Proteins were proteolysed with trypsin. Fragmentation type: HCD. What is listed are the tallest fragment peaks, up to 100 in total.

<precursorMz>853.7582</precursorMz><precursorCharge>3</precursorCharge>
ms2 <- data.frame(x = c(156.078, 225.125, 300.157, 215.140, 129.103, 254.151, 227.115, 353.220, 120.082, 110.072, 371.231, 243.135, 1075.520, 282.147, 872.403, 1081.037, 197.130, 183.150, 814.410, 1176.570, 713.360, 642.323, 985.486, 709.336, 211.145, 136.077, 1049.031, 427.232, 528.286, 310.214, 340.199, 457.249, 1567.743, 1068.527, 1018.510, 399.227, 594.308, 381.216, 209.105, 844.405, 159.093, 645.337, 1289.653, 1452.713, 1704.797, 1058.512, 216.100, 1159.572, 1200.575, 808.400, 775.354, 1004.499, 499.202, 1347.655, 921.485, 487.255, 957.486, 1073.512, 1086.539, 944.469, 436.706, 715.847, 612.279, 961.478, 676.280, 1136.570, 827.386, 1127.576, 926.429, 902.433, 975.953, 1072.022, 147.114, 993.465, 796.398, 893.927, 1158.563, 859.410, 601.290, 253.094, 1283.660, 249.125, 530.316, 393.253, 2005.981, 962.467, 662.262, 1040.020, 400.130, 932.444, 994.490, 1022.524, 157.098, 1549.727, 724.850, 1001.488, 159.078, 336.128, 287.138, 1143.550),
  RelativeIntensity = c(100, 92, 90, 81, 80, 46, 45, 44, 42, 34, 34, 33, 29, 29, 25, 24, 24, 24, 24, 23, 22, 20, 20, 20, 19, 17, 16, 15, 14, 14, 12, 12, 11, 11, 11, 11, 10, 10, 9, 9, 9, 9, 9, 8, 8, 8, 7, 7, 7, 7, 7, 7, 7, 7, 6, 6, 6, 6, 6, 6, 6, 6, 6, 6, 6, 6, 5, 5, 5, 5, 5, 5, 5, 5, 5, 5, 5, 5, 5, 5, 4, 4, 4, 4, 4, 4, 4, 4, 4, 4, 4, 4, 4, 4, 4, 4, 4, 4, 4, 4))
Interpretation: ELGVPIVM[Oxidation]HDYLTGGFTANTSLAH
Conf.: 95%
PTMs: oxidation on M8
Measured neutral mass: 2558.253 Da
Order not fixed by the main ion series: E1-L2, P5-I6
Assigned peaks:
156.08 y1
227.12 y2
340.20 y3
427.23 y4
528.29 y5
642.32 y6
713.36 y7
814.41 y8
961.48 y9
1018.51 y10
1075.52 y11
1176.57 y12
1289.65 y13
645.34 y13^2
1452.71 y14
1567.74 y15
1704.80 y16
926.43 y17^2
975.95 y18^2
1081.04 y20^2
243.14 b2
300.16 b3
399.23 b4
209.11 y2-18
796.40 y8-18
1158.56 y12-18
1549.73 y15-18
1049.03 y20-64^2
1072.02 y20-18^2
225.13 b2-18
282.15 b3-18
381.22 b4-18
1058.51 b20-17^2
215.14 a2
371.23 a4
129.10 int. GV-28
157.10 int. GV
159.08 int. TG
183.15 int. PI-28
197.13 int. VP
211.15 int. PI
216.10 int. NT
249.13 int. FT
253.09 int. HD
254.15 int. GVP
287.14 int. TAN
310.21 int. VPI
400.13 int. M[Oxidation]HD
457.25 int. PIVM[Oxidation]
499.20 int. VM[Oxidation]HD
594.31 int. PIVM[Oxidation]H
709.34 int. PIVM[Oxidation]HD
110.07 imm(H)
120.08 imm(F)
136.08 imm(Y)